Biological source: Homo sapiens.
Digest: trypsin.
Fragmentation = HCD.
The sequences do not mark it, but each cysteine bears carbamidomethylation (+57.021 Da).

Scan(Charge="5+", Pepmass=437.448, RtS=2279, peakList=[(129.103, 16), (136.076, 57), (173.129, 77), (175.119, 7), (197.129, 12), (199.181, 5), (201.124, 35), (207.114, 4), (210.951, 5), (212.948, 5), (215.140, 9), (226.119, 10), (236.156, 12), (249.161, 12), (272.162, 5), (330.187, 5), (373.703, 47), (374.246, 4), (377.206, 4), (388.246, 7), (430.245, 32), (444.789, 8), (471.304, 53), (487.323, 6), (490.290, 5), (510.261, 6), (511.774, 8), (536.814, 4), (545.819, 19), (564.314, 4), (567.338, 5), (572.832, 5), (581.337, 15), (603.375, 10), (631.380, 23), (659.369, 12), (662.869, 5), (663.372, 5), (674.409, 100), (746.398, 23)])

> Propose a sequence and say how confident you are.
KVKPQPPLSDAYLSGMPAKR
Estimated probability: 0.99

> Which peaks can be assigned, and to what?
y1 175.12 | y4 471.30 | y4 2+ 236.16 | y6 659.37 | y6 2+ 330.19 | y7 746.40 | y7 2+ 373.70 | y8 2+ 430.25 | y9 2+ 511.77 | b7 2+ 388.25 | b8 2+ 444.79 | b10 2+ 545.82 | b11 2+ 581.34 | b12 2+ 662.87 | b10-H2O 2+ 536.81 | internal LS-CO 173.13 | internal LS 201.12 | internal PQ 226.12 | internal PPLSD 510.26 | Imm-Y 136.08 | b12 2+ 13C 663.37

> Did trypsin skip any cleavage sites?
2 altogether: after K1 and K19.

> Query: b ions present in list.
b7, b8, b10, b11 and b12.

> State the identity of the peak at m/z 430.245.
That's y8 2+ at m/z 430.245, in other words the last 8 residues (LSGMPAKR), charge 2+.